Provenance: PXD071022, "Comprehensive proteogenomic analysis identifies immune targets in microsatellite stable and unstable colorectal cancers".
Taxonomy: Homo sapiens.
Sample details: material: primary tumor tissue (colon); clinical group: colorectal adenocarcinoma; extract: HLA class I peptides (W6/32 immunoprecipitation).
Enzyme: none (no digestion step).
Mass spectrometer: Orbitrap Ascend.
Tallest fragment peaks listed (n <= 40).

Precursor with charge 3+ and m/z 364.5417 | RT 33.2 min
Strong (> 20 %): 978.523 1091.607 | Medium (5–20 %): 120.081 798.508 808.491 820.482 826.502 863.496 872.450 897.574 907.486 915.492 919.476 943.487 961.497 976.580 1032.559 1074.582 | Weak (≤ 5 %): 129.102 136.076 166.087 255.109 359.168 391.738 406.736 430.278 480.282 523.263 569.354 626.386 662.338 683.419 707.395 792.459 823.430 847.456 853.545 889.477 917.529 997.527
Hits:
#1 DRSFRARAL (very high)
Modified residues: none | Theoretical neutral mass: 1090.5996 Da | Bond coverage: 5 of 8 | Protein match: Probable G-protein coupled receptor 25 (GPR25, O00155) | Protein's organism: Homo sapiens | Measured neutral mass: 1090.603 Da
Matched peaks: y4 = 430.278 | y7 = 820.482 | y8 = 976.580 | b3 = 359.168 | b5 = 662.338 | b7 = 889.477 | y5-NH3 = 569.354 | y8-NH3^2 = 480.282 | b2-NH3 = 255.109 | b7-NH3 = 872.450 | b8-NH3 = 943.487 | prec = 1091.607 | imm(F) = 120.081